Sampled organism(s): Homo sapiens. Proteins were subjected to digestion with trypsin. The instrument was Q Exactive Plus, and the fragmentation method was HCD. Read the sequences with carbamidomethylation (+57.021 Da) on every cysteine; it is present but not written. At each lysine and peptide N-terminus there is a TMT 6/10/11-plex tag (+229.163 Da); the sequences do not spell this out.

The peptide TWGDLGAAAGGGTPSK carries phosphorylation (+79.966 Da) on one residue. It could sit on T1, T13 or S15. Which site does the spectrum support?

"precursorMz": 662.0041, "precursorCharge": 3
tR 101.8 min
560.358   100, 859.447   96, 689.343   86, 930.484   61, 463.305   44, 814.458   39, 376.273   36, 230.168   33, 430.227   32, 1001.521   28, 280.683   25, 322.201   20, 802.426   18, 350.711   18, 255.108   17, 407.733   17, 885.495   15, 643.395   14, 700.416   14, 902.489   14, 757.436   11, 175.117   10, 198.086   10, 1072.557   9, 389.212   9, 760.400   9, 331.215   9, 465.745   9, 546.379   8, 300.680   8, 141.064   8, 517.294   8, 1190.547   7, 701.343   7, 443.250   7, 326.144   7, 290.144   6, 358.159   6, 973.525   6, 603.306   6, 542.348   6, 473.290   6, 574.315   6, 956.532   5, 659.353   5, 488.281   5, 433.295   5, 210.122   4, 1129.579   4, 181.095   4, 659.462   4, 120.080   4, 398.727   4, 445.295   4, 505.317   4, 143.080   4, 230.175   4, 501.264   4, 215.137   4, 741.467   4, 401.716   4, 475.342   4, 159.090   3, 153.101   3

The modification is located at T13, i.e. TWGDLGAAAGGGT(+79.97)PSK. Judged by y3^2 at 280.683, y2 at 463.305 and y3 at 560.358, the fit is to T13 and not to S15. Fits T13, not T1: b4 at 689.343, b6 at 859.447 and b7 at 930.484.

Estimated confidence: 99%
Matched peaks: internal-AA (143.080); immonium W (159.090); whole tag (230.168); y3^2 (280.683); y4-H3PO4^2 (322.201); b1 (331.215); y5-H3PO4^2 (350.711); y1 (376.273); y7-H3PO4^2 (407.733); y8-H3PO4^2 (443.250); y2-H2O (445.295); y2 (463.305); b2 (517.294); y3-H2O (542.348); y3 (560.358); b3 (574.315); y4-H3PO4 (643.395); b4 (689.343); y5-H3PO4 (700.416); y6-H3PO4 (757.436); b5 (802.426); y7-H3PO4 (814.458); b6 (859.447); y8-H3PO4 (885.495); a7 (902.489); b7 (930.484); y9-H3PO4 (956.532); a8 (973.525); b8 (1001.521); b9 (1072.557); b10 (1129.579)